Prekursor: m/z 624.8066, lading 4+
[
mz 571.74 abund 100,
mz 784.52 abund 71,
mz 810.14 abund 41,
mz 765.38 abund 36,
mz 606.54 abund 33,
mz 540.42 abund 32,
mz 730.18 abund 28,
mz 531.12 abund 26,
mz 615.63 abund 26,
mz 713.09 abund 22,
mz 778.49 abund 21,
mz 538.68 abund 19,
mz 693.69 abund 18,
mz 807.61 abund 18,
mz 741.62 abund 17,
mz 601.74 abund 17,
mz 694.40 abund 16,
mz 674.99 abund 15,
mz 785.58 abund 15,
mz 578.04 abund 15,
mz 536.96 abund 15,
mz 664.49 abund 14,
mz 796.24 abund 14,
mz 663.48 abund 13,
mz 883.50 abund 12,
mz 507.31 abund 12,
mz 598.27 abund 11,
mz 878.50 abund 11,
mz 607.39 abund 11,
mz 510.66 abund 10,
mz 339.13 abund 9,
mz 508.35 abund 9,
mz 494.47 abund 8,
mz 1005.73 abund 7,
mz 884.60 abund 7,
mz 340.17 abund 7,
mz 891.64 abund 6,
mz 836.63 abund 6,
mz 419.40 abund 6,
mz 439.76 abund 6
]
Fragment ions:
| m/z | ion |
|---|---|
| 419.40 | y4 |
| 439.76 | y8 2+ |
| 536.96 | y10 2+ |
| 540.42 | b14 3+ |
| 571.74 | y15 3+ |
| 598.27 | b5 |
| 601.74 | y11 2+ or b16 3+ |
| 674.99 | y12 2+ |
| 693.69 | b18 3+ |
| 694.40 | y6 |
| 713.09 | b12 2+ |
| 741.62 | b13 2+ |
| 765.38 | y7 |
| 784.52 | b7 |
| 785.58 | b7 isotope |
| 807.61 | y14 2+ |
| 810.14 | b14 2+ |
| 878.50 | y8 |
| 883.50 | b8 |
| 884.60 | b8 isotope |
Likeliest peptide: RTQIVADVHQFEGHIAC(+57.02)DANSK
How sure: tentative
Runners-up: RTQVIADVHQFEGHIAC(+57.02)DANSK (tentative)
Another sequence also explains some of the peaks.

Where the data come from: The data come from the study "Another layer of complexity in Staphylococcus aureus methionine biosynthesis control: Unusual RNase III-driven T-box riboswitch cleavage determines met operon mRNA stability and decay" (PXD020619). Taxon: Staphylococcus aureus subsp. aureus str. Newman. Conditions of this sample: strain: Newman; material: cells; medium: chemically defined medium without methionine; treatment: methionine addition after methionine deprivation; dose: 10 mM methionine. Proteins were digested with trypsin. Fragment masses are of low resolution, good to about 0.5 m/z.